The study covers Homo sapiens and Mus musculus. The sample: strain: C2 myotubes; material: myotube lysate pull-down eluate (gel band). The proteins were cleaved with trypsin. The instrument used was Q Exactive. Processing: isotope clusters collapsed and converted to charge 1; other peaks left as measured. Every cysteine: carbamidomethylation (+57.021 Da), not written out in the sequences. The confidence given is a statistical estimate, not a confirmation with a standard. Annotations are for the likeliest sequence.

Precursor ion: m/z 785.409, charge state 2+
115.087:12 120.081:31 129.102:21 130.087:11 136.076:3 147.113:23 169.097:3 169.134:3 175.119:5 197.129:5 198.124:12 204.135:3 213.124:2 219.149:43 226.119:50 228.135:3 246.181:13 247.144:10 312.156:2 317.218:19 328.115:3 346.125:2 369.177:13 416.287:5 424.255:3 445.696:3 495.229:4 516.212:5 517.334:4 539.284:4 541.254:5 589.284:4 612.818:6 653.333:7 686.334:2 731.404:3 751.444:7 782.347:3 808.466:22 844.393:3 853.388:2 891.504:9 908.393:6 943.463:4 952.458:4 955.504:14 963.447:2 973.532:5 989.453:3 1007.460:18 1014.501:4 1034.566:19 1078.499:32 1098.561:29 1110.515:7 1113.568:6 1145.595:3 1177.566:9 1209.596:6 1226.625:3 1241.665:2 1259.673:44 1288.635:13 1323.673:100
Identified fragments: 147.113 is y1 +K; 246.181 is y2 +V; 317.218 is y3 +A; 416.287 is y4 +V; 517.334 is y5 +T; 751.444 is y7 +PH; 808.466 is y8 +G; 955.504 is y9 +M[+15.9949]; 1098.561 is y10 +E[+14.0157]; 1226.625 is y11 +Q; 1323.673 is y12 +P; 247.144 is b2 +FV; 129.102 is y1-H2O; 130.087 is y1-NH3; 891.504 is y9-CH4SO; 1034.566 is y10-CH4SO; 1209.596 is y11-NH3; 1259.673 is y12-CH4SO; 653.333 is y12-H2O++; 219.149 is a2; 169.134 is internal-VP-CO; 197.129 is internal-VP; 198.124 is internal-PQ-CO; 226.119 is internal-PQ; 369.177 is internal-PQE[+14.0157]; 516.212 is internal-PQE[+14.0157]M[+15.9949]; 120.081 is F immonium
Match: FVPQE[+14.0157]M[+15.9949]GPHTVAVK
Posterior probability: 90%
Other possibilities: none
Bonds covered: 11 of 13; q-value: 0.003; Neutral mass: 1568.803 Da